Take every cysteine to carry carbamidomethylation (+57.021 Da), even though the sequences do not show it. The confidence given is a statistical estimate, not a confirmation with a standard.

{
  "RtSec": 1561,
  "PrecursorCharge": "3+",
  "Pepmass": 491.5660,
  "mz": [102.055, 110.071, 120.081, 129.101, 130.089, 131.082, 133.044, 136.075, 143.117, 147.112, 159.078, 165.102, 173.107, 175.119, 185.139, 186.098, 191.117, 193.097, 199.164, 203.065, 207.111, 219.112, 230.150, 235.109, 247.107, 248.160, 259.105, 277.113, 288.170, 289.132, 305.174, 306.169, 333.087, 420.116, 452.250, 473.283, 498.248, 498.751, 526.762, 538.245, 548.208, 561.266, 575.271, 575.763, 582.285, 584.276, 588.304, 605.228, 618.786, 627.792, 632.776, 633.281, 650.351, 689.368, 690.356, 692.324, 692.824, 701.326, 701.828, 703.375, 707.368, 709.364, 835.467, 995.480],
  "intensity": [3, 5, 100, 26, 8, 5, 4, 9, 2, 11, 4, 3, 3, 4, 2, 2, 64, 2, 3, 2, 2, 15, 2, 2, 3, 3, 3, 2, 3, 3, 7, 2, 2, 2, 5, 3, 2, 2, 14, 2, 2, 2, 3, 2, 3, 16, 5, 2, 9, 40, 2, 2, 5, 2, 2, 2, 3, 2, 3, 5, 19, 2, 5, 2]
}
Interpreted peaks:
ion	m/z
y1	147.112
y2	248.160
y4	452.250
y6	650.351
y7	707.368
y8	835.467
y9^2	498.248
y10^2	526.762
y11^2	584.276
y12^2	627.792
y13^2	701.326
b2	219.112
y1-18	129.101
y2-18	230.150
y11-18^2	575.271
y12-18^2	618.786
y13-18^2	692.324
a2	191.117
int(GT-28)	131.082
int(GT)	159.078
int(SN[Deamidated])	203.065
int(FS-28)	207.111
int(FS)	235.109
int(CK)	289.132
int(N[Deamidated]GC)	333.087
int(SN[Deamidated]GC)	420.116
imm. F	120.081
imm. C(cam)	133.044
y9^2 isotope	498.751
y13-18^2 isotope	692.824
y13^2 isotope	701.828
Match: AFSN[Deamidated]GCKGPTFGTK
How sure: high, 99%
Modifications: deamidation on N4 | Elemental formula: C64H97N17O21S | Mass error: -0.3 ppm | Share of listed intensity explained: 78% | Measured neutral mass: 1471.676 Da | Stretches of unproven order: P9-T10, F11-G12

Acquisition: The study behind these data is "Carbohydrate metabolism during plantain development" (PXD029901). Organism(s): Musa AAB Group. Fruit pulp proteomes of two plantain banana cultivars were followed from bunch emergence to maturity to study starch and sugar synthesis and breakdown. Five plants per cultivar were sampled repeatedly, one fruit per plant, at successive weeks after bunch emergence (6 to 12 weeks analysed by proteomics), combined with metabolite quantification and flux modelling. Sample details: material: fruit pulp; extract: phenol extraction, ammonium acetate precipitation, tryptic digest. Protease for the digest: trypsin. Acquired on Q Exactive.